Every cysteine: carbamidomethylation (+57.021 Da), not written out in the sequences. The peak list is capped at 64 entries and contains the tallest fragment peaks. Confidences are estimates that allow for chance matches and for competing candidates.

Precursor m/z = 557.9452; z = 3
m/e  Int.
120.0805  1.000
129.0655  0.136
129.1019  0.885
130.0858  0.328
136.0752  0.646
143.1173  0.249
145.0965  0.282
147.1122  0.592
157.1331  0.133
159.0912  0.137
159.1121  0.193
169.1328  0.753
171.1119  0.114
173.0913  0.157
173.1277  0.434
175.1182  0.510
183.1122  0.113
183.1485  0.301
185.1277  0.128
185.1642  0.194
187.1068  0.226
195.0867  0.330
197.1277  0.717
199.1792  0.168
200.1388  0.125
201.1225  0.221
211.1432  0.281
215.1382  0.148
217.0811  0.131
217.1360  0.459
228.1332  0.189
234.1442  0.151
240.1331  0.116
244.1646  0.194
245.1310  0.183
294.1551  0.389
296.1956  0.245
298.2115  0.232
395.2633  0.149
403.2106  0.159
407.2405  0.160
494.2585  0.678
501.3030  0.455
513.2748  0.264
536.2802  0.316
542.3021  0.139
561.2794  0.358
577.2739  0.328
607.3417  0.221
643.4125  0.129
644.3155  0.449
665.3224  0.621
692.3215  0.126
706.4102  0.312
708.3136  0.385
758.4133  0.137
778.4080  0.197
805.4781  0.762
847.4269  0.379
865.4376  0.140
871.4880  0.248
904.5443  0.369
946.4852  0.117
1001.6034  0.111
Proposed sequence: GHVIEEISVM(ox)GTPMR - secure, 98%
Error: +1.1 ppm; Explained intensity: 23%; Backbone bonds with an ion: 11 of 14; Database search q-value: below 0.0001; Measured neutral mass: 1670.814 Da
Interpreted peaks:
m/z 175.1182: y1+
m/z 403.2106: y3+
m/z 561.2794: y5+
m/z 708.3136: y6+
m/z 195.0867: b2+
m/z 294.1551: b3+
m/z 407.2405: b4+
m/z 536.2802: b5+
m/z 665.3224: b6+
m/z 778.4080: b7+
m/z 865.4376: b8+
m/z 644.3155: y6-CH4SO+
m/z 847.4269: b8-H2O+

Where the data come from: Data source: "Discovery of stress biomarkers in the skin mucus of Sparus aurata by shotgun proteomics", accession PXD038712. The analysed material came from Sparus aurata. Conditions of this sample: material: skin mucus; treatment: hypoxia. Peptides were produced with trypsin as the protease. Mass spectrometer: Q Exactive.